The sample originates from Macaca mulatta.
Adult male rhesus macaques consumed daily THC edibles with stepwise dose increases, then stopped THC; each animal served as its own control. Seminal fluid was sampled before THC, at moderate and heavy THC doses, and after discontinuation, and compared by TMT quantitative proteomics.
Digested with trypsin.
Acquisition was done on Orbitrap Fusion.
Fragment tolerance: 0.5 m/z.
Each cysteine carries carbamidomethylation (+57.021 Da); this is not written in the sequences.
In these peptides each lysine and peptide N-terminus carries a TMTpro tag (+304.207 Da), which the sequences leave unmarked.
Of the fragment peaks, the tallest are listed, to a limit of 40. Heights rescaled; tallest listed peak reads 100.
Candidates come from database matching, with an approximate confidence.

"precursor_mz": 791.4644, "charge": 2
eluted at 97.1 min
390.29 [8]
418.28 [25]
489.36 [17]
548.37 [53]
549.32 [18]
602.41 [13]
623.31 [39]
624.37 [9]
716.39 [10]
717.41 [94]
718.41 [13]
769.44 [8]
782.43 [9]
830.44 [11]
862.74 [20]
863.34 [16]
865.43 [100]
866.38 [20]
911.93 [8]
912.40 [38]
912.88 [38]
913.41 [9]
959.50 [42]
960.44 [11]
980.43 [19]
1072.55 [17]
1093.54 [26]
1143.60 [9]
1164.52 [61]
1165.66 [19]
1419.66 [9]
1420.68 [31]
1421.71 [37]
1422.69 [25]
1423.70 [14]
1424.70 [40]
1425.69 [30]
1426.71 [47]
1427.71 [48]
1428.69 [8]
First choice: LALDLEIATYR
Confidence in the match: fair
Other contenders: LALDIEIATYR, speculative
Leucine and isoleucine cannot be told apart here.
Labelled peaks, taking the likeliest candidate: 390.29 = a1 | 418.28 = b1 | 489.36 = b2 | 602.41 = b3 | 623.31 = y5 | 624.37 = y5 13C | 717.41 = b4 | 718.41 = b4 13C | 782.43 = prec-H2O++ | 830.44 = b5 | 865.43 = y7 | 866.38 = y7 13C | 959.50 = b6 | 960.44 = b6 13C | 980.43 = y8 | 1072.55 = b7 | 1093.54 = y9 | 1143.60 = b8 | 1164.52 = y10 | 1165.66 = y10 13C